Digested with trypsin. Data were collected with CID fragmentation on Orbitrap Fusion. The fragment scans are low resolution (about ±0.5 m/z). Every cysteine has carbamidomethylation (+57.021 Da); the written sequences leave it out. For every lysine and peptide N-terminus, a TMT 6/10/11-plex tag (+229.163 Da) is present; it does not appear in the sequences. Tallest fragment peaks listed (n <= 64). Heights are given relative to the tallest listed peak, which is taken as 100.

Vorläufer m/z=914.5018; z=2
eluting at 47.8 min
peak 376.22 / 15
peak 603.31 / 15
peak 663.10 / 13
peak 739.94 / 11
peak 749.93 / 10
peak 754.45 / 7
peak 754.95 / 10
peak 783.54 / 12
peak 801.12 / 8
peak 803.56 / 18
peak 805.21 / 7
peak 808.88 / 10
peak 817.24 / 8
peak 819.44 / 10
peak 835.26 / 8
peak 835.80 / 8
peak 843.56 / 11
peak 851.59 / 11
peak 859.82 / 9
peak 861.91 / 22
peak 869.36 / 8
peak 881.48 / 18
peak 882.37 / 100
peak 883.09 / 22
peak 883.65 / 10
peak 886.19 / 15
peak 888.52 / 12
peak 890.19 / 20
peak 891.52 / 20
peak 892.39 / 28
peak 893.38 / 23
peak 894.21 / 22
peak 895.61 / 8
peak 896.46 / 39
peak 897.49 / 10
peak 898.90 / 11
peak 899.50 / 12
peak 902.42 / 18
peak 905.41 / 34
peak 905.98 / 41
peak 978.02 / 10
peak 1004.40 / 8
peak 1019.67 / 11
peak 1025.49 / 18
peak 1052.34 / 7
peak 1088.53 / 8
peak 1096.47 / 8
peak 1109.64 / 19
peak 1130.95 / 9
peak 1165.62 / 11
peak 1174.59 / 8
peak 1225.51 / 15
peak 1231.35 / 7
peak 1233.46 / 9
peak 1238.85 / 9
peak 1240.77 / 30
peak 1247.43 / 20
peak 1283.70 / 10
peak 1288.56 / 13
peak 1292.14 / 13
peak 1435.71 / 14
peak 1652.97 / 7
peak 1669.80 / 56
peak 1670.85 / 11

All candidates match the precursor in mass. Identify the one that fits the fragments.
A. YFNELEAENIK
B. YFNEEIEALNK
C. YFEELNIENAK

Choice A (YFNELEAENIK).

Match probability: 0.99
Assignments: b5 at 896.46 | parent-H2O²⁺ at 905.41 | y5 at 803.56 | b6 at 1025.49 | b8 at 1225.51 | y3 at 603.31 | y1 at 376.22 | y10 at 1435.71 | y9 at 1288.56 | b5 iso1 at 897.49 | b7 at 1096.47 | y8 at 1174.59